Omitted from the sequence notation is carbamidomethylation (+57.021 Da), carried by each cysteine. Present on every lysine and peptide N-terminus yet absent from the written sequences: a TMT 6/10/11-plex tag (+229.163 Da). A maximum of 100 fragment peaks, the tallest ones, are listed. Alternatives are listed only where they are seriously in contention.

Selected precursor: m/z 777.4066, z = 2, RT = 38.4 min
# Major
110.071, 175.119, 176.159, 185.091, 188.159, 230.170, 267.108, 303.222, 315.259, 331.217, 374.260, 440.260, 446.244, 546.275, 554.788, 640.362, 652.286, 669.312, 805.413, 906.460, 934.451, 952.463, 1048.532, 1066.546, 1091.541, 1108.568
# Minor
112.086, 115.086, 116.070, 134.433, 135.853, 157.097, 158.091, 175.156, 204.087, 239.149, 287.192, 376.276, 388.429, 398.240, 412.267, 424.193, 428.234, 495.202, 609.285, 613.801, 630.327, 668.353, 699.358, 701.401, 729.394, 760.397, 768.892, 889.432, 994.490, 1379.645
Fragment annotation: 110.071 [imm H] | 112.086 [imm R-NH3] | 157.097 [internal-PS-CO] | 158.091 [y(1)-NH3+] | 175.119 [y(1)+] | 185.091 [internal-PS] | 230.170 [cleaved tag] | 267.108 [internal-HE] | 303.222 [a(1)+] | 331.217 [b(1)+] | 424.193 [y(3)-NH3+] | 428.234 [b(2)-H2O+] | 440.260 [internal-PSVR] | 446.244 [b(2)+] | 495.202 [internal-PMHE] | 546.275 [y(9)-NH3++] | 554.788 [y(9)++] | 630.327 [b(4)+] | 652.286 [y(5)-NH3+] | 668.353 [internal-PSVRPM] | 669.312 [y(5)+] | 701.401 [a(5)+] | 729.394 [b(5)+] | 768.892 [prec-NH3++] | 994.490 [y(8)-NH3+] | 1091.541 [y(9)-NH3+] | 1108.568 [y(9)+]
Possible sequences: {"TDPSVRPMHER": 0.99}
PTMs: only the fixed ones
Calculated monoisotopic mass: 1552.7983 Da
Error: +0.2 ppm
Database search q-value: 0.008
From protein: OCIA domain-containing protein 1 (OCIAD1, Q9NX40)
Location: 218-228
Observed mass: 1552.799 Da
Stretches of unproven order: P3-S4, P7-E10

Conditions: In terms of species, the sample is from Homo sapiens. Recorded for this sample: strain: KKU-213; material: biliary tract cancer cells; extract: whole proteome. The digestion used trypsin. The instrument was Q Exactive.